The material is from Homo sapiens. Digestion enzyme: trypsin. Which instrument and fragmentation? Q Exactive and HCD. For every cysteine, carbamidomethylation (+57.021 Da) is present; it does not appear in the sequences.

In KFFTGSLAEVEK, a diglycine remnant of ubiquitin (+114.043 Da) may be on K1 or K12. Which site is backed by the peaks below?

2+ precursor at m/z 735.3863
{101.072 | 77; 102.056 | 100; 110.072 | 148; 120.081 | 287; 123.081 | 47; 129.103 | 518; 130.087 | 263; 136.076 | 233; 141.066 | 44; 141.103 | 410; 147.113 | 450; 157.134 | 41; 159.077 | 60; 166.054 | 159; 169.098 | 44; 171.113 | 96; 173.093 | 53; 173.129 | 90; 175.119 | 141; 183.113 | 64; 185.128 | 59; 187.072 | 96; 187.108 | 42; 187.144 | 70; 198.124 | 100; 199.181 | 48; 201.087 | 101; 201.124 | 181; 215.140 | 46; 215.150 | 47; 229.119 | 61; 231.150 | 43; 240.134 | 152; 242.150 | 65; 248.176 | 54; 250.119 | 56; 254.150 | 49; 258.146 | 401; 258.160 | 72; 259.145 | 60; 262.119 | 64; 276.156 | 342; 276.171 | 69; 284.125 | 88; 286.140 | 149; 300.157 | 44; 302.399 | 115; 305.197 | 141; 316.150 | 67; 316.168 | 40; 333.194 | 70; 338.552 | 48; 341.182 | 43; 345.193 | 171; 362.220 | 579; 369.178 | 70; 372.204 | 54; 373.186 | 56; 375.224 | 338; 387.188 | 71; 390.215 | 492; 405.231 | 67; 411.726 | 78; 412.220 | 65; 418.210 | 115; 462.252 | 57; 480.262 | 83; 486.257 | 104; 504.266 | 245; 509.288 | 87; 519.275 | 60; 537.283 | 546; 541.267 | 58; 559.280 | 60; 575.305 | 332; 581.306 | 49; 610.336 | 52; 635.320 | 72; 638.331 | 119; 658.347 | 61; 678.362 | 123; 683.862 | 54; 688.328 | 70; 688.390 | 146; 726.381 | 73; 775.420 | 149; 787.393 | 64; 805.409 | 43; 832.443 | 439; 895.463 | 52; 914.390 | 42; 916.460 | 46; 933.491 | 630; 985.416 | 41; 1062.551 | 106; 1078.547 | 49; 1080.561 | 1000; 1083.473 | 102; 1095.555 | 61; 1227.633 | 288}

The residue carrying it is K1: K(gg)FFTGSLAEVEK. The assignment to K1 agrees with b2 at 390.215, b3 at 537.283 and y9 at 933.491, while the assignment to K12 does not.

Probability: 99%
Ion assignments:
ion	m/z
immonium E	102.056
immonium F	120.081
y1-H2O	129.103
y1-NH3	130.087
internal-TG-H2O	141.066
y1	147.113
internal-LA-CO	157.134
internal-TG	159.077
internal-AE-CO	173.093
internal-SL-CO	173.129
internal-SL-H2O	183.113
internal-LA	185.128
internal-AE	201.087
internal-SL	201.124
a1	215.150
internal-EV	229.119
y2-H2O	258.146
y2	276.156
internal-AEV	300.157
a2	362.220
b2-H2O	372.204
b2-NH3	373.186
y3	375.224
b2	390.215
y4-H2O	486.257
y4	504.266
a3	509.288
b3-H2O	519.275
b3	537.283
y5	575.305
a4	610.336
b4	638.331
y6	688.390
p-H2O²⁺	726.381
y7	775.420
y8	832.443
b7	895.463
y9-NH3	916.460
y9	933.491
y10-H2O	1062.551
y10	1080.561
b9	1095.555
y11	1227.633